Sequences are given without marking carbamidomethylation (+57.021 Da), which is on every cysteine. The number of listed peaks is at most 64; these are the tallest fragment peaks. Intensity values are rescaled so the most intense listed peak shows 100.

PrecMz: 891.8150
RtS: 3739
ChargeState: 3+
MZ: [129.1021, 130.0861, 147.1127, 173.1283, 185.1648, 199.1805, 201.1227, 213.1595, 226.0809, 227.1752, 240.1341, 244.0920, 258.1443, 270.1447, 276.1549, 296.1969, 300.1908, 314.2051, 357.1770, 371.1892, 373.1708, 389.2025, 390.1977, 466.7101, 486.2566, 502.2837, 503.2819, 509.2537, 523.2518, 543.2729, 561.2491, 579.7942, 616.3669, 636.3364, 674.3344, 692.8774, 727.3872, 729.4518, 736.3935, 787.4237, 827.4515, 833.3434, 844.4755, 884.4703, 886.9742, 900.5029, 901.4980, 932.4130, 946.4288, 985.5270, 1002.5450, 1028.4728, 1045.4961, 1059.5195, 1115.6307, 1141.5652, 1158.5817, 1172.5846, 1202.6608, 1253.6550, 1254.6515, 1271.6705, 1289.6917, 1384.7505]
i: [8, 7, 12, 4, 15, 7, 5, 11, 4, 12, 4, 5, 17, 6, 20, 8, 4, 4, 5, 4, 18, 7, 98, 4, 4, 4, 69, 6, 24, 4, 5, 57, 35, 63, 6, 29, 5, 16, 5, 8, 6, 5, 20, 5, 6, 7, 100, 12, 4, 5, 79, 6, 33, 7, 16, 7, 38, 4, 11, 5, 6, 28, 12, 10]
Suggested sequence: IVSDQNM[Oxidation]QILLLSSLTGDLLLNEK
Match probability: 99%
Bond coverage: 19 of 23; Order not fixed by the main ion series: I1-V2, D4-Q5, N6-Q8
Peaks accounted for: 901.4980 (y8) | 390.1977 (y3) | 1002.5450 (y9) | 503.2819 (y4) | 1158.5817 (b10) | 616.3669 (y5) | 1045.4961 (b9) | 1271.6705 (b11) | 844.4755 (y7) | 276.1549 (y2) | 373.1708 (y3-NH3) | 258.1443 (y2-H2O) | 1115.6307 (y10) | 729.4518 (y6) | 185.1648 (a2) | 932.4130 (b8) | 1289.6917 (y12) | 227.1752 (int. IL) | 147.1127 (y1) | 1202.6608 (y11) | 213.1595 (b2) | 1384.7505 (b12) | 296.1969 (int. LLS-H2O) | 129.1021 (y1-H2O) | 389.2025 (int. SSLT) | 199.1805 (int. IL-CO) | 130.0861 (y1-NH3) | 1028.4728 (b9-NH3) | 1254.6515 (b11-H2O isotope) | 827.4515 (y7-NH3) | 1253.6550 (b11-H2O) | 985.5270 (y9-NH3) | 244.0920 (int. DQ) | 884.4703 (y8-NH3) | 357.1770 (int. LNE) | 201.1227 (int. LS) | 173.1283 (int. LS-CO) | 300.1908 (b3) | 543.2729 (b5) | 314.2051 (int. LLS) | 486.2566 (y4-NH3)

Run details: Origin (species): Homo sapiens. Peptides were produced with trypsin as the protease. Fragmentation by HCD.